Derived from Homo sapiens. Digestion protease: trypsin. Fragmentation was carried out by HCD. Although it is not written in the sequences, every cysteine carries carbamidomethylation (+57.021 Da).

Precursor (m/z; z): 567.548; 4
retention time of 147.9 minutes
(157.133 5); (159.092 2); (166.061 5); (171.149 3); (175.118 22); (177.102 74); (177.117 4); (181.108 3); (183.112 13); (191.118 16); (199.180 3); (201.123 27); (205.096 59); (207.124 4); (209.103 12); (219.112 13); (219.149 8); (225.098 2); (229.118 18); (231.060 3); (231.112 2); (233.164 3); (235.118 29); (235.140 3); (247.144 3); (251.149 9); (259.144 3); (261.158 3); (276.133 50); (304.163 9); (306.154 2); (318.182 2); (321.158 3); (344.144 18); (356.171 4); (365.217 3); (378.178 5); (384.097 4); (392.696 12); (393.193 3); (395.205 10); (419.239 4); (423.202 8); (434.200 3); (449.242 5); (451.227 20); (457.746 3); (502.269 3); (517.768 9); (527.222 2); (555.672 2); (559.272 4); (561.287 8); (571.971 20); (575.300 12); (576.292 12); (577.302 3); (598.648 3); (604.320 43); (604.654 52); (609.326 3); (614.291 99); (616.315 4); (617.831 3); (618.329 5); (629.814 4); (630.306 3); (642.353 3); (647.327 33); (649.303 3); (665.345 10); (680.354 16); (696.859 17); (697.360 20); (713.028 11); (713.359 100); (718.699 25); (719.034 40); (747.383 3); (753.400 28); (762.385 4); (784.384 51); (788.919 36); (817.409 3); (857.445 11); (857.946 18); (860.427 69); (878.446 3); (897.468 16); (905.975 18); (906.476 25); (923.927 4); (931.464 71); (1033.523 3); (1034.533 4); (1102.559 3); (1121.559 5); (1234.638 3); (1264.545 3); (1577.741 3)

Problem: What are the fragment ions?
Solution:
175.118 y1
576.292 y4
647.327 y5
784.384 y6
392.696 y6²⁺
897.468 y7
449.242 y7²⁺
1034.533 y8
517.768 y8²⁺
1121.559 y9
561.287 y9²⁺
1234.638 y10
617.831 y10²⁺
696.859 y12²⁺
753.400 y13²⁺
788.919 y14²⁺
857.445 y15²⁺
571.971 y15³⁺
905.975 y16²⁺
604.320 y16³⁺
680.354 y18³⁺
718.699 y19³⁺
229.118 b2
344.144 b3
762.385 b7
1033.523 b10
559.272 y4-NH3
630.306 y5-NH3
201.123 a2
306.154 internal PHA
419.239 internal LPHA
604.654 y16³⁺ M+1
618.329 y10²⁺ M+1
697.360 y12²⁺ M+1
719.034 y19³⁺ M+1
857.946 y15²⁺ M+1
906.476 y16²⁺ M+1

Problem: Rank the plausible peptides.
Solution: LDDLPHALSALSHLHACQLR
Reliability: very strong, 99%

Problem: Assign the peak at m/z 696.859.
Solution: The identity of the m/z 696.859 peak is y12²⁺: the last 12 residues (SALSHLHACQLR), charge 2+.

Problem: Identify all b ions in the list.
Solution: b2, b3, b7 and b10.

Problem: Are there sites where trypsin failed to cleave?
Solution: No missed cleavages.

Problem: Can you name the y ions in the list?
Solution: y1, y4, y5, y6, y7, y8, y9, y10, y12, y13, y14, y15, y16, y18 and y19.